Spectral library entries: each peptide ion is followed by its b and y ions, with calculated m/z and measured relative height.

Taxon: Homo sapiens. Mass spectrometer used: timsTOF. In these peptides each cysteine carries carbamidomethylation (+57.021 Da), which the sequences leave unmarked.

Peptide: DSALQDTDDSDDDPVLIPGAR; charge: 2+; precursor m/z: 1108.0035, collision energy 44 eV
BEGIN PEAKS
(387.187,41) [b4]
(400.230,100) [y4]
(513.314,21) [y5]
(515.246,33) [b5]
(626.398,28) [y6]
(630.273,38) [b6]
(822.520,20) [y8]
(846.348,42) [b8]
(1052.573,30) [y10]
(1163.433,23) [b11]
(1589.609,31) [b15]
END PEAKS

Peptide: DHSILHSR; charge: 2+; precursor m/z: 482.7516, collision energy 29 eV
BEGIN PEAKS
(253.093,51) [b2]
(262.151,49) [y2]
(340.125,34) [b3]
(399.210,32) [y3]
(453.209,14) [b4]
(512.294,42) [y4]
(566.293,18) [b5]
(625.378,57) [y5]
(703.352,9) [b6]
(712.410,100) [y6]
(790.384,13) [b7]
END PEAKS

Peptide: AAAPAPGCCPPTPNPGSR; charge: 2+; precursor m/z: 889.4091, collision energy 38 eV
BEGIN PEAKS
(311.171,59) [b4]
(382.208,35) [b5]
(416.225,48) [y4]
(479.261,70) [b6]
(536.283,60) [b7]
(627.321,49) [y6]
(696.313,45) [b8]
(728.369,100) [y7]
(825.421,50) [y8]
(856.344,48) [b9]
(922.474,62) [y9]
(953.397,31) [b10]
(1082.505,23) [y10]
(1151.497,26) [b12]
(1248.550,24) [b13]
(1362.593,34) [b14]
(1396.610,23) [y13]
END PEAKS

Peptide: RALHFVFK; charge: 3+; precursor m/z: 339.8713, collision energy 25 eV
BEGIN PEAKS
(294.181,93) [y2]
(313.182,97) [b5++]
(341.230,61) [b3]
(393.250,55) [y3]
(478.288,100) [b4]
(625.357,36) [b5]
END PEAKS

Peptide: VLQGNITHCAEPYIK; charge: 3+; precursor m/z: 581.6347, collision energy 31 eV
BEGIN PEAKS
(260.197,48) [y2]
(325.181,67) [y5++]
(398.240,11) [b4]
(423.260,15) [y3]
(509.245,51) [y8++]
(520.313,100) [y4]
(559.769,26) [y9++]
(612.296,38) [b11++]
(616.311,56) [y10++]
(649.356,58) [y5]
(673.332,26) [y11++]
(701.843,60) [y12++]
(720.393,26) [y6]
(765.872,74) [y13++]
(822.414,36) [y14++]
(863.473,28) [b8]
(880.423,31) [y7]
(1017.482,44) [y8]
(1345.657,31) [y11]
(1402.678,21) [y12]
END PEAKS

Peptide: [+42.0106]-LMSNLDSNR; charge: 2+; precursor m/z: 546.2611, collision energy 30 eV
BEGIN PEAKS
(287.142,40) [b2]
(374.174,13) [b3]
(376.194,24) [y3]
(488.217,11) [b4]
(491.221,34) [y4]
(601.301,20) [b5]
(604.305,28) [y5]
(716.328,11) [b6]
(718.348,63) [y6]
(805.380,100) [y7]
(936.420,24) [y8]
END PEAKS

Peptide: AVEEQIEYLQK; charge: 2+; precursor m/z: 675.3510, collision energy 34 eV
BEGIN PEAKS
(275.171,48) [y2]
(300.155,48) [b3]
(388.255,38) [y3]
(429.198,22) [b4]
(551.319,51) [y4]
(557.257,28) [b5]
(670.341,48) [b6]
(680.361,100) [y5]
(793.445,88) [y6]
(799.383,16) [b7]
(921.504,51) [y7]
(962.447,27) [b8]
(1050.547,59) [y8]
(1075.531,25) [b9]
(1179.589,69) [y9]
(1203.589,32) [b10]
END PEAKS

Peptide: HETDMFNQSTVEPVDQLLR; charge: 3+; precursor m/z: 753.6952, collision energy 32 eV
BEGIN PEAKS
(267.109,18) [b2]
(288.203,16) [y2]
(368.156,10) [b3]
(381.150,26) [b6++]
(401.287,25) [y3]
(420.751,48) [y7++]
(438.171,29) [b7++]
(483.183,11) [b4]
(485.272,27) [y8++]
(502.201,28) [b8++]
(529.346,12) [y4]
(534.806,20) [y9++]
(545.717,37) [b9++]
(585.330,30) [y10++]
(596.240,23) [b10++]
(614.224,31) [b5]
(644.373,13) [y5]
(645.775,20) [b11++]
(692.875,25) [y12++]
(710.296,22) [b12++]
(743.441,14) [y6]
(761.292,39) [b6]
(840.494,100) [y7]
(875.335,35) [b7]
(888.951,13) [y15++]
(929.899,15) [b16++]
(969.536,36) [y8]
(986.441,12) [b17++]
(1003.394,6) [b8]
(1042.983,20) [b18++]
(1068.605,13) [y9]
(1090.426,29) [b9]
(1169.652,9) [y10]
(1191.474,17) [b10]
(1256.684,19) [y11]
(1290.542,8) [b11]
(1419.584,16) [b12]
END PEAKS

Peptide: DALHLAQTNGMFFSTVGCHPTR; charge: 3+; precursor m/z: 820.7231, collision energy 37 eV
BEGIN PEAKS
(364.169,100) [y6++]
(373.219,41) [y3]
(437.214,22) [b4]
(464.227,12) [y8++]
(507.743,74) [y9++]
(511.257,42) [b10++]
(550.298,55) [b5]
(576.777,53) [b11++]
(581.277,38) [y10++]
(621.336,56) [b6]
(650.311,40) [b12++]
(654.811,40) [y11++]
(670.309,30) [y5]
(720.332,42) [y12++]
(727.330,59) [y6]
(749.394,15) [b7]
(767.361,57) [b14++]
(805.864,38) [y14++]
(826.399,43) [y7]
(850.442,19) [b8]
(856.388,17) [y15++]
(895.930,45) [b17++]
(920.417,41) [y16++]
(927.447,27) [y8]
(955.935,47) [y17++]
(1012.477,24) [y18++]
(1014.479,26) [y9]
(1021.506,18) [b10]
(1093.001,55) [b20++]
(1152.547,23) [b11]
(1161.547,33) [y10]
(1299.615,12) [b12]
END PEAKS